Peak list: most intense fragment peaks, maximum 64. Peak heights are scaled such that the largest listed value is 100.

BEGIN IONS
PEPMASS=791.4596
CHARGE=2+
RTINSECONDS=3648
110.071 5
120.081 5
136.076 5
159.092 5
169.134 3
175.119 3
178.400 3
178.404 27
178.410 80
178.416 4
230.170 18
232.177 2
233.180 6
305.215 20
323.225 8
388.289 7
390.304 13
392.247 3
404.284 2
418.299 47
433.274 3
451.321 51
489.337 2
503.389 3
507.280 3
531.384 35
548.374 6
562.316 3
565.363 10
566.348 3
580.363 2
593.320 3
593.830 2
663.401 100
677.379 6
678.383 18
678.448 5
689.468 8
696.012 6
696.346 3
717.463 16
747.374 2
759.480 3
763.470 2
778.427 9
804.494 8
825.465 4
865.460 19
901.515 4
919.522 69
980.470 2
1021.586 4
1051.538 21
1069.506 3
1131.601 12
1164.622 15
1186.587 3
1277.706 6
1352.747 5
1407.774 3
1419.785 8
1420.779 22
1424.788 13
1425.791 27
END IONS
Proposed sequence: [TMTpro]-LLWSDPDK[TMTpro]
Match confidence: 99%
PTMs: a TMTpro tag on the N-terminus and a TMTpro tag on K8 | Chemical formula: C61[13C]14H118N12[15N]4O20 | Calculated mass: 1580.9059 Da | Backbone bonds with an ion: 7 of 7 | Neutral mass: 1580.905 Da | Cleavage: one end was not made by the enzyme
Ions assigned: 159.092 (W immonium); 305.215 (tag ion); 390.304 (a1); 418.299 (b1); 451.321 (y1); 503.389 (a2); 531.384 (b2); 566.348 (y2); 663.401 (y3); 689.468 (a3); 717.463 (b3); 778.427 (y4); 804.494 (b4); 865.460 (y5); 901.515 (b5-H2O); 919.522 (b5); 1051.538 (y6); 1131.601 (b7); 1164.622 (y7)

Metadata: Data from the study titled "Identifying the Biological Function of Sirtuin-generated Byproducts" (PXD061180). Sample species: Homo sapiens. Digestion was done with trypsin. For these measurements the instrument was Orbitrap Fusion Lumos and fragmentation was done by HCD.